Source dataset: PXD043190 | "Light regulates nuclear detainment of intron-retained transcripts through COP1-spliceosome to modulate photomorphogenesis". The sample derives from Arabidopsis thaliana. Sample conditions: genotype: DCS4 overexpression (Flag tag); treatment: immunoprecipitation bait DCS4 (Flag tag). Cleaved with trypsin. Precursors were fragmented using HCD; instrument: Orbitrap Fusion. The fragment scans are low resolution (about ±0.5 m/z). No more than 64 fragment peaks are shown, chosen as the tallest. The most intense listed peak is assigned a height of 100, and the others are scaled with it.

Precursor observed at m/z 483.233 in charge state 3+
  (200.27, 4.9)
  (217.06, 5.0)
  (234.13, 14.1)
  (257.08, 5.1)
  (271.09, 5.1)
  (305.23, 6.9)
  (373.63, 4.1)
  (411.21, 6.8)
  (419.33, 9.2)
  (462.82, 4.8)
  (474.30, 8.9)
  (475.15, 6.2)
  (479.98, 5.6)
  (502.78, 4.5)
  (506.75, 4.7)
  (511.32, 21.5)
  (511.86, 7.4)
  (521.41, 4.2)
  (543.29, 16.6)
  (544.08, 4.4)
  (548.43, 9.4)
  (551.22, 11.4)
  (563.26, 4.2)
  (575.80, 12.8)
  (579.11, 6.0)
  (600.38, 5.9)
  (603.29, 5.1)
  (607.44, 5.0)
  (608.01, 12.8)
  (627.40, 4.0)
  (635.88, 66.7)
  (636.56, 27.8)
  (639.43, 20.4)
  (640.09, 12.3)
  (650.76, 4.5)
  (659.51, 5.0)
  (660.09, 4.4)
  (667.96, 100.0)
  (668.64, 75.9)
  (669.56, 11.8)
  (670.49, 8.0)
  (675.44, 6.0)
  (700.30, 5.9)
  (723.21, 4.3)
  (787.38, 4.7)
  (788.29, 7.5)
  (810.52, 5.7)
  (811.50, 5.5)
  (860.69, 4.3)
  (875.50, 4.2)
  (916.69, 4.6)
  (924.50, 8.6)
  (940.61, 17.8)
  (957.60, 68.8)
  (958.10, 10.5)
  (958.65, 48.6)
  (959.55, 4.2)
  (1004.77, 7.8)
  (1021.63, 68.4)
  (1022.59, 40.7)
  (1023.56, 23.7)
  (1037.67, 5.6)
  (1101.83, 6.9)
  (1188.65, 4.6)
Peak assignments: y2 (234.13), y3 (305.23), y4 (419.33), y5 (548.43), y7 (810.52), y8 (924.50), y8^2 (462.82), y9 (1021.63), y9^2 (511.32), y12^2 (639.43), y13^2 (667.96), b12^2 (608.01), a3 (200.27), y9 13C (1022.59)
First choice: LGGAKPNM(ox)DENASK, near certain
Modifications: oxidation on M8 | Chemical formula: C58H98N18O23S | Neutral mass: 1446.677 Da